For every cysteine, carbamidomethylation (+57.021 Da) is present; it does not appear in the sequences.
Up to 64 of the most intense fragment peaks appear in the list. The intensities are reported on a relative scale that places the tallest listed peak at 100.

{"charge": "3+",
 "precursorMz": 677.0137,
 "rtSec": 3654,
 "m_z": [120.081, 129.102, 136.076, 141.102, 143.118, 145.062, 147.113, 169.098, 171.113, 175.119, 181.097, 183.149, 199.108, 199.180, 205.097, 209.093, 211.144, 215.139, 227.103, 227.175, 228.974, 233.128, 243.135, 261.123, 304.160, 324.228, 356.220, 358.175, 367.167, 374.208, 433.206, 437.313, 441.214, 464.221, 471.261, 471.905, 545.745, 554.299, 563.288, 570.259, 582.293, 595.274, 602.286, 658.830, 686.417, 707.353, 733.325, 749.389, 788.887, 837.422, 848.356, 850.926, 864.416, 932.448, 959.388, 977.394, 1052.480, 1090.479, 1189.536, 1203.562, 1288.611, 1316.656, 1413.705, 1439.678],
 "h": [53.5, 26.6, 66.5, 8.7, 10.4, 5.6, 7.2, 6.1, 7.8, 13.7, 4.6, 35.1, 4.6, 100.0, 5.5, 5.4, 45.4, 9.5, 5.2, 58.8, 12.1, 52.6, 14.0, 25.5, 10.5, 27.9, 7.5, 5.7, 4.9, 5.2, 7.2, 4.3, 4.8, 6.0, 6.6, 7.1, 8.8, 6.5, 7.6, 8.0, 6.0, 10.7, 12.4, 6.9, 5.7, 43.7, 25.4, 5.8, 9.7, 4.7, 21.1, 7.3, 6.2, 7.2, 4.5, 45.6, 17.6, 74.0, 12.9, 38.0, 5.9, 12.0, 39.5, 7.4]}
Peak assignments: nothing assigned
Proposed sequence: no peptide assigned
Measured neutral mass: 2028.019 Da

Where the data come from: Cleaved with trypsin. The fragmentation method was HCD, and the measurements were made on Orbitrap Exploris 480.